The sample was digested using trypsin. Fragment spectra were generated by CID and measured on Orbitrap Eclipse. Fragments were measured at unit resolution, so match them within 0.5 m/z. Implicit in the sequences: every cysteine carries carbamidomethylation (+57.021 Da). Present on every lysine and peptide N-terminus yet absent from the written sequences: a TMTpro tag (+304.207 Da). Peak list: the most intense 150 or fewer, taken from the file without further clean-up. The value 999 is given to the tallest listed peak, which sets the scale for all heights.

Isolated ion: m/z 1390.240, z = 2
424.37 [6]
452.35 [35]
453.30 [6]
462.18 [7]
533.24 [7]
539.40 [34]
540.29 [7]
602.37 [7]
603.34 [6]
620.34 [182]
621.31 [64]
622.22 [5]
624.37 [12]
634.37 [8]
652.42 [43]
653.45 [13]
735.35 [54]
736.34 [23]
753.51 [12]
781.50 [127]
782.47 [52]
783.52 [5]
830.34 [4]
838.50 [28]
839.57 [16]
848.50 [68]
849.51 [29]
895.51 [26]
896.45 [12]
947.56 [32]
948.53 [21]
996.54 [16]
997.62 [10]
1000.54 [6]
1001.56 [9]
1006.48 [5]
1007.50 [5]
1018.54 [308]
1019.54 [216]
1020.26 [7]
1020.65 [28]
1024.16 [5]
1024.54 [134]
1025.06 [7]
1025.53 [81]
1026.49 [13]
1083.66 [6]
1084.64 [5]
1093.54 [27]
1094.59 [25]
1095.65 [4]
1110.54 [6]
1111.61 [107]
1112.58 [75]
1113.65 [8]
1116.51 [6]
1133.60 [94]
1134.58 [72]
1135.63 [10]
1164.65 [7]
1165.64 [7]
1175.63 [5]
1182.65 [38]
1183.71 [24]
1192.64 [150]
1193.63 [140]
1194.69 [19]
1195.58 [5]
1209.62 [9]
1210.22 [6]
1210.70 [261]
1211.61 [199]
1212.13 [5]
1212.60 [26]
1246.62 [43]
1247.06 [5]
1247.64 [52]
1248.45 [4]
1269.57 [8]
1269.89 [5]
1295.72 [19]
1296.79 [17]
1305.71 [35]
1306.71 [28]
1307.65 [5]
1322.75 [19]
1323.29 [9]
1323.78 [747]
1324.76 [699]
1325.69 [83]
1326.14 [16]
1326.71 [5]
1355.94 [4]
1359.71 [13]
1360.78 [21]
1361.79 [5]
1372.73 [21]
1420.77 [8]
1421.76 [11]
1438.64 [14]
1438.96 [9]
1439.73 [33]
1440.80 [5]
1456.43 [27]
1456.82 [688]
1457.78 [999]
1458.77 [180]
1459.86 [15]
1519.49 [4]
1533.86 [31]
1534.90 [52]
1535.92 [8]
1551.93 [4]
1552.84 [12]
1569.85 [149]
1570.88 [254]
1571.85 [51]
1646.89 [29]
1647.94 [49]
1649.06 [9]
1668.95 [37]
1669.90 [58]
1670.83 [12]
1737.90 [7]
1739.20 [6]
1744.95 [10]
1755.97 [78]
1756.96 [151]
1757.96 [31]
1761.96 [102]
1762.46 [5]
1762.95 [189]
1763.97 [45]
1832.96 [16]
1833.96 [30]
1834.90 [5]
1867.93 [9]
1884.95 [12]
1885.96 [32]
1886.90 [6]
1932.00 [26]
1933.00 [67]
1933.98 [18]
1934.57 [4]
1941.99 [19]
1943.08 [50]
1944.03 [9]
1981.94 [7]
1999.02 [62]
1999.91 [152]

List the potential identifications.
FSLEGGESVIPLLDAVIDSAAESR (very high, 99%)

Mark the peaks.
452.35 (b1), 453.30 (b1 M+1), 539.40 (b2), 540.29 (b2 M+1), 620.34 (y6), 621.31 (y6 M+1), 652.42 (b3), 653.45 (b3 M+1), 735.35 (y7), 736.34 (y7 M+1), 781.50 (b4), 782.47 (b4 M+1), 838.50 (b5), 839.57 (b5 M+1), 848.50 (y8), 849.51 (y8 M+1), 895.51 (b6), 896.45 (b6 M+1), 947.56 (y9), 948.53 (y9 M+1), 1018.54 (y10), 1019.54 (y10 M+1), 1024.54 (b7), 1093.54 (b8-H2O), 1111.61 (b8), 1112.58 (b8 M+1), 1133.60 (y11), 1134.58 (y11 M+1), 1182.65 (a9), 1192.64 (b9-H2O), 1193.63 (b9-H2O M+1), 1210.70 (b9), 1211.61 (b9 M+1), 1246.62 (y12), 1305.71 (b10-H2O), 1323.78 (b10), 1324.76 (b10 M+1), 1439.73 (y14-NH3), 1440.80 (y14-NH3 M+1), 1456.82 (y14), 1533.86 (b12), 1569.85 (y15), 1646.89 (b13), 1668.95 (y16), 1755.97 (y17), 1761.96 (b14), 1932.00 (b16), 1999.02 (y20)

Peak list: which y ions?
y6, y7, y8, y9, y10, y11, y12, y14, y15, y16, y17 and y20.

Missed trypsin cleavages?
No, none.

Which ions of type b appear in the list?
b1, b2, b3, b4, b5, b6, b7, b8, b9, b10, b12, b13, b14 and b16.

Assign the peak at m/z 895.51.
m/z 895.51 represents b6, namely the first 6 residues (FSLEGG), charge 1+.